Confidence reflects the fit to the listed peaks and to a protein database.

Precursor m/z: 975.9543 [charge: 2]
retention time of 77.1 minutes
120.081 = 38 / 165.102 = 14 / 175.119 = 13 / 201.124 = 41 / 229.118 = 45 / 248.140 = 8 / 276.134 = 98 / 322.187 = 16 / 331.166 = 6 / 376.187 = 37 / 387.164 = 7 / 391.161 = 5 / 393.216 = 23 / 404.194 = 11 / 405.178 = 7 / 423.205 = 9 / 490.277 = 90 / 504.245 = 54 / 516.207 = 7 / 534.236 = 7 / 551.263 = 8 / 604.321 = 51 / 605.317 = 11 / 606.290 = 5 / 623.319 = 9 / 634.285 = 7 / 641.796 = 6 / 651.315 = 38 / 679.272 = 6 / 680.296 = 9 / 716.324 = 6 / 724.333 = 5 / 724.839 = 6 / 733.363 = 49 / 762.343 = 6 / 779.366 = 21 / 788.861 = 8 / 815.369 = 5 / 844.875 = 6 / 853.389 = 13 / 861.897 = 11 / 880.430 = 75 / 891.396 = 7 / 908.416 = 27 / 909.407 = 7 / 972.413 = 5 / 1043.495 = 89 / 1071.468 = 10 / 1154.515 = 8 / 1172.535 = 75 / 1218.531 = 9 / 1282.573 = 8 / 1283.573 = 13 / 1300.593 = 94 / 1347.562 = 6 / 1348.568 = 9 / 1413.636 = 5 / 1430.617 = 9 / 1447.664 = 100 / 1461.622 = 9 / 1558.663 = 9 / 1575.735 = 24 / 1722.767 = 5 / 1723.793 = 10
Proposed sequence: DIFQFQEYFENPAFR (very high, 99%)
Modifications: none | Molecular formula: C93H123N21O26 | Calculated mass: 1949.8948 Da | Bonds covered: 12 of 14 | Species: Schizosaccharomyces pombe | Measured neutral mass: 1949.894 Da
Annotated peaks: {"120.081": "immonium F", "175.119": "y1", "201.124": "a2", "229.118": "b2", "248.140": "int. FQ-28", "276.134": "int. FQ", "322.187": "y2", "376.187": "b3", "387.164": "int. FQE-18", "391.161": "int. FEN", "404.194": "int. QFQ", "405.178": "int. FQE", "423.205": "int. FQF", "490.277": "y4", "504.245": "b4", "551.263": "int. FQFQ", "604.321": "y5", "623.319": "a5", "634.285": "b5-17", "641.796": "y10-18^2+", "651.315": "b5", "724.333": "y11^2+", "724.839": "y11^2+ isotope", "733.363": "y6", "762.343": "b6-17", "779.366": "b6", "853.389": "y13-17^2+", "861.897": "y13^2+", "880.430": "y7", "891.396": "b7-17", "908.416": "b7", "1043.495": "y8", "1071.468": "b8", "1154.515": "y9-18", "1172.535": "y9", "1282.573": "y10-18", "1283.573": "y10-17", "1300.593": "y10", "1447.664": "y11", "1461.622": "b11", "1575.735": "y12"}

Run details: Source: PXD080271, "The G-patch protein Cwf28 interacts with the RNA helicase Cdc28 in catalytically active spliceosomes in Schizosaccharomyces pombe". In terms of species, the sample is from Schizosaccharomyces pombe. Sample details: strain: h- cwf28-TAP::KanMX4; genotype: Cwf28 C-terminally TAP-tagged; material: tandem affinity purification eluate from cells; treatment: bait: Cwf28-TAP; medium: YE + 5S, 32 °C; extract: tandem affinity purification, tryptic digest. Protease for the digest: trypsin. Fragmentation by HCD; spectra measured on LTQ Orbitrap Elite.